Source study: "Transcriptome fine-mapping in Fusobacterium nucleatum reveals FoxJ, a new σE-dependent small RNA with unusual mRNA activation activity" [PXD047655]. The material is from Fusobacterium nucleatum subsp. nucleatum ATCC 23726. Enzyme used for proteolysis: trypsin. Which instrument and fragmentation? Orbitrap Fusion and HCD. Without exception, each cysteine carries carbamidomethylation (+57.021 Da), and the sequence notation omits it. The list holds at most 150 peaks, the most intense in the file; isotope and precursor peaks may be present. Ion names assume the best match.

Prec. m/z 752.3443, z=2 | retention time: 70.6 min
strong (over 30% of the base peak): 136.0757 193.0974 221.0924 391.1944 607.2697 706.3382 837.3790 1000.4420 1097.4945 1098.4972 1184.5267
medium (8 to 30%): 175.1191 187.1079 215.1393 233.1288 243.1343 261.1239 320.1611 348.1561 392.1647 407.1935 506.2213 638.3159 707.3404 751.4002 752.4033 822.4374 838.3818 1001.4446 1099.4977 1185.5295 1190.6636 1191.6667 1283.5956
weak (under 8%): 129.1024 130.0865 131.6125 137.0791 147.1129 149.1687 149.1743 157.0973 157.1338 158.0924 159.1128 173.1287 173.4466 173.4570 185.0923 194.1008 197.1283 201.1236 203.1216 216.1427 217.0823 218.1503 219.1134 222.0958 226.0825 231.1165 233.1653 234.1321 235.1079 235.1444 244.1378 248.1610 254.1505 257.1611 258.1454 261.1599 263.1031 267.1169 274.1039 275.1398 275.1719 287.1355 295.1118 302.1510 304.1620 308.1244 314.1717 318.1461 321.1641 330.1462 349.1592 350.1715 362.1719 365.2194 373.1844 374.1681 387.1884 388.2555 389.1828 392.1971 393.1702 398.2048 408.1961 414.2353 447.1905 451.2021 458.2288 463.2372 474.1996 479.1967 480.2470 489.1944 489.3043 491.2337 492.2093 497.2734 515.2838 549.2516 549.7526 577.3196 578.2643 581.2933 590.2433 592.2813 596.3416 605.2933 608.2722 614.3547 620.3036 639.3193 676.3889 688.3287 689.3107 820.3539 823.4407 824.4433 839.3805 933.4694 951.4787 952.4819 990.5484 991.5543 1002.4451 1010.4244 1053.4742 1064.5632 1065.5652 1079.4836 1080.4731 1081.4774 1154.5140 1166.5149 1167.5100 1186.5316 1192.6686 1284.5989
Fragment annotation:
mz,ion
175.12,y1 +R
304.16,y2 +E
391.19,y3 +S
506.22,y4 +D
607.27,y5 +T
706.34,y6 +V
837.38,y7 +M
1000.44,y8 +Y
1097.49,y9 +P
549.25,y9^2+
1184.53,y10 +S
1283.60,y11 +V
221.09,b2 +GY
320.16,b3 +V
407.19,b4 +S
158.09,y1-17
287.14,y2-17
373.18,y3-18
374.17,y3-17
489.19,y4-17
590.24,y5-17
688.33,y6-18
689.31,y6-17
820.35,y7-17
492.21,y8-17^2+
1079.48,y9-18
1080.47,y9-17
1166.51,y10-18
302.15,b3-18
389.18,b4-18
193.10,a2
157.10,internal-SP-28
159.11,internal-VS-28
173.13,internal-VT-28
185.09,internal-SP
187.11,internal-VS
201.12,internal-VT
203.12,internal-MV-28
217.08,internal-TD
231.12,internal-MV
233.13,internal-PY-28
261.12,internal-PY
267.12,internal-YM-28
295.11,internal-YM
330.15,internal-SPY-18
348.16,internal-SPY
350.17,internal-YVS
392.16,internal-PYM
447.19,internal-MVTD
479.20,internal-SPYM
491.23,internal-PYMV
592.28,internal-PYMVT
136.08,immonium Y
137.08,immonium Y 13C
194.10,a2 13C
222.10,b2 13C
234.13,internal-PY-28 13C
321.16,b3 13C
349.16,internal-SPY 13C
392.20,y3 13C
393.17,internal-PYM 13C
408.20,b4 13C
549.75,y9^2+ 13C
608.27,y5 13C
707.34,y6 13C
838.38,y7 13C
839.38,y7 13C2
1001.44,y8 13C
1002.45,y8 13C2
1081.48,y9-17 13C
1098.50,y9 13C
1099.50,y9 13C2
1167.51,y10-18 13C
1185.53,y10 13C
1186.53,y10 13C2
1284.60,y11 13C
Suggested sequence: GYVSPYMVTDSER [99%]
Formula: C65H98N16O23S
Calculated monoisotopic mass: 1502.6711 Da
Error: +1.9 ppm
Share of listed intensity explained: 76%
Backbone bonds with an ion: 11 of 12
Residues the ladder does not order: G1-Y2